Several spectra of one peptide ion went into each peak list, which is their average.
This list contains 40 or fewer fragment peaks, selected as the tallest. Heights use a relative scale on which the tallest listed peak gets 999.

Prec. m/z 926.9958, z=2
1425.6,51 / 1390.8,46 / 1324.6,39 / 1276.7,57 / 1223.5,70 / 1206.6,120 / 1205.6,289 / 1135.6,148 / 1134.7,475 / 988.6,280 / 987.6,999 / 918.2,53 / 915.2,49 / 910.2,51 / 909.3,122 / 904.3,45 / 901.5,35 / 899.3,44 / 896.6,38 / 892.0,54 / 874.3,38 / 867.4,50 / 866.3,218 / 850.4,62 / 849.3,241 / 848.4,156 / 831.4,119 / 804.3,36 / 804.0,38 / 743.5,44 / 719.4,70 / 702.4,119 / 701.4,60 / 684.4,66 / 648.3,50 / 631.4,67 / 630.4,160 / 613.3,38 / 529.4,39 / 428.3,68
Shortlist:
1. VFTDNAAFPFITTPIAK	confident
Matched intensity: 82%; Protein match: Uncharacterized protein C962.01 (SPCC962.01, O14065); Residues: 969-985; Taxon: Schizosaccharomyces pombe; Residues the ladder does not order: V1-F2, T3-D4, P9-F10, P14-K17
Peaks accounted for:
1425.6,51 (b13) / 1390.8,46 (y13) / 1324.6,39 (b12) / 1276.7,57 (y12) / 1223.5,70 (b11) / 1206.6,120 (?) / 1205.6,289 (y11 or b11-H2O) / 1135.6,148 (y10 M+1) / 1134.7,475 (y10) / 988.6,280 (y9 M+1) / 987.6,999 (y9) / 918.2,53 (parent-H2O^2) / 915.2,49 (?) / 910.2,51 (?) / 909.3,122 (?) / 904.3,45 (?) / 901.5,35 (?) / 899.3,44 (?) / 896.6,38 (?) / 892.0,54 (?) / 874.3,38 (?) / 867.4,50 (b8 M+1) / 866.3,218 (b8) / 850.4,62 (b8-NH3 M+1) / 849.3,241 (b8-NH3) / 848.4,156 (b8-H2O) / 831.4,119 (?) / 804.3,36 (?) / 804.0,38 (y15^2) / 743.5,44 (y7) / 719.4,70 (b7) / 702.4,119 (b7-NH3) / 701.4,60 (b7-H2O) / 684.4,66 (?) / 648.3,50 (b6) / 631.4,67 (?) / 630.4,160 (y6) / 613.3,38 (y6-NH3) / 529.4,39 (y5) / 428.3,68 (y4)

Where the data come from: Organism: Schizosaccharomyces pombe. Dissociation method: CID. Expect fragment mass errors of up to 0.5 m/z.